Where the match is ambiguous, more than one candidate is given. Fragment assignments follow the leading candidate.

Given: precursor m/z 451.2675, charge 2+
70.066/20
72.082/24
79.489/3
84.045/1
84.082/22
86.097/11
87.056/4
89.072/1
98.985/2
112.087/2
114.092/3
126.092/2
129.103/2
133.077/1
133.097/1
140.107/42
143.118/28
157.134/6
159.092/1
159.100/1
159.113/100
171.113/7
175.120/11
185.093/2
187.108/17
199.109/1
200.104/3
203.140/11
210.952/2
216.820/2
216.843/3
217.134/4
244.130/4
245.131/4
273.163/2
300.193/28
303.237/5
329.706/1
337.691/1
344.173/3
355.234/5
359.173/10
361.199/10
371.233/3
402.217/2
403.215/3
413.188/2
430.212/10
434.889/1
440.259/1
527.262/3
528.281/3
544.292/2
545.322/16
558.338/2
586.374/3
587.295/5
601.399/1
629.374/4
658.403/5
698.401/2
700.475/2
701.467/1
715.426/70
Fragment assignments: y_1 +R = 175.120 | y_2 +W = 361.199 | y_3 +K(+56.03) = 545.322 | y_4 +L = 658.403 | y_4^2 = 329.706 | y_5 +G = 715.426 | b_2 +SV = 187.108 | b_3 +G = 244.130 | y_2-NH3 = 344.173 | y_5-NH3 = 698.401 | a_2 = 159.113 | internal GL-CO = 143.118 | internal GL = 171.113 | internal GLK(+56.03) = 355.234 | immonium V = 72.082 | immonium L/I = 86.097 | immonium R-NH3 = 112.087 | immonium W = 159.092
Best candidate: SVGLK(+56.03)WR
Chance of being right: 90%
Other contenders: -
Modifications: propionylation on K5
Chemical formula: C42H68N12O10
Precursor error: +2.6 ppm
Explained intensity: 57%
Organism: Homo sapiens
Measured neutral mass: 900.520 Da

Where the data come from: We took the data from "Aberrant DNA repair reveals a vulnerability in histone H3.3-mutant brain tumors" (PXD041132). The material is from Homo sapiens. Conditions of this sample: strain: U2OS; material: cells (histone gel bands from total extract). Digest: trypsin. Fragmentation: HCD; instrument: Q Exactive HF.